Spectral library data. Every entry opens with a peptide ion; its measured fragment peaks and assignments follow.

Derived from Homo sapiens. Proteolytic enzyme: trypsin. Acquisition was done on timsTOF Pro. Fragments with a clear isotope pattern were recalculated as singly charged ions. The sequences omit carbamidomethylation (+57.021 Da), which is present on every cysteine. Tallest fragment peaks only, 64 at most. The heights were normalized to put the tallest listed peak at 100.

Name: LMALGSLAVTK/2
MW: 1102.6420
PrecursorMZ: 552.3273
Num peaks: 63
217.138 4 a2
245.125 11
246.133 3
289.177 3
313.195 7
316.166 21 b3
329.177 3
336.195 1
347.228 2 y3
380.162 4
385.188 7
387.239 6
410.275 5
414.268 4
419.269 8
429.250 7 b4
433.251 3
442.266 9
450.265 3
477.713 5
483.255 7
495.327 3
505.249 6
508.282 3
514.293 4
531.350 6 y5
537.272 5
543.397 5
547.305 3
584.286 3
597.366 1
606.343 3
612.368 10
614.346 3
618.339 10
618.383 17 y6
657.382 3
658.393 3
669.297 2
669.399 3
673.399 3
675.403 90 y7
678.120 2
679.304 1
687.291 2
689.370 9
755.921 2
781.357 8
788.487 34 y8
803.409 6
836.452 6
852.422 2
859.525 100 y9
859.602 3
860.405 3
877.496 3
883.429 3
915.546 2
918.548 2
920.478 5
990.578 9
991.554 5
1620.692 3
Probability: 99%